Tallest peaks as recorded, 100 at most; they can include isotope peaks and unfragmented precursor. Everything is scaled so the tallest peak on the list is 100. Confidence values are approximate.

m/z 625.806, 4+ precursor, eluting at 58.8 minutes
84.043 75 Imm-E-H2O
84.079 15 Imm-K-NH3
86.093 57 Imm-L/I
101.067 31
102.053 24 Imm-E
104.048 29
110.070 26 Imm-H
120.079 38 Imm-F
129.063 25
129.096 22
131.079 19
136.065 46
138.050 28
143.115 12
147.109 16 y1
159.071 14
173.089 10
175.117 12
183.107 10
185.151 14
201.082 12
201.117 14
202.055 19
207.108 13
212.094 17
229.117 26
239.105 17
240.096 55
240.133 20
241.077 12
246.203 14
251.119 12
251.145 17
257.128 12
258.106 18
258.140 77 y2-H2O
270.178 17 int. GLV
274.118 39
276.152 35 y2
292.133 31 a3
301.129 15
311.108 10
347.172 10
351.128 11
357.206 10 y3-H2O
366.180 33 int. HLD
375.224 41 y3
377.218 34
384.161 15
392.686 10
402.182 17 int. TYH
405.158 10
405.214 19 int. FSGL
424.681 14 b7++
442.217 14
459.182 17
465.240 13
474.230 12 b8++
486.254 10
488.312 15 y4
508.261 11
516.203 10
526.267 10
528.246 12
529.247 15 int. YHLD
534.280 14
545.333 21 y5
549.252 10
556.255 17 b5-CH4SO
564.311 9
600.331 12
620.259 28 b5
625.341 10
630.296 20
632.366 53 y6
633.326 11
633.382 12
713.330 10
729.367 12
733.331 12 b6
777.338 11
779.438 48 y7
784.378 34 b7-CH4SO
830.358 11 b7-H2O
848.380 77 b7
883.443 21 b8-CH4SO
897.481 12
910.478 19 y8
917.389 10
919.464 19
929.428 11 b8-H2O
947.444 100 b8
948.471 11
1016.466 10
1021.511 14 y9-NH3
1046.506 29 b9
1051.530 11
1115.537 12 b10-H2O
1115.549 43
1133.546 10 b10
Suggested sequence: AM[Oxidation]TYHLDVVSAEQQMFSGLVEK via the M+1 peak (90%)
Formula: C109H171N27O36S2
Calculated monoisotopic mass: 2498.1821 Da
Cleavages seen: 14 of 21
Observed mass: 2499.195 Da (M+1 peak)

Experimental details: Phosphoproteomic-style LC-MS/MS runs of what is probably Klebsiella pneumoniae, with peptides enriched by hydroxy acid-modified metal oxide chromatography (HAMMOC). Runs include enriched samples, a precipitate fraction and a magA-labelled sample set, each in duplicate. Protein digestion was performed with trypsin.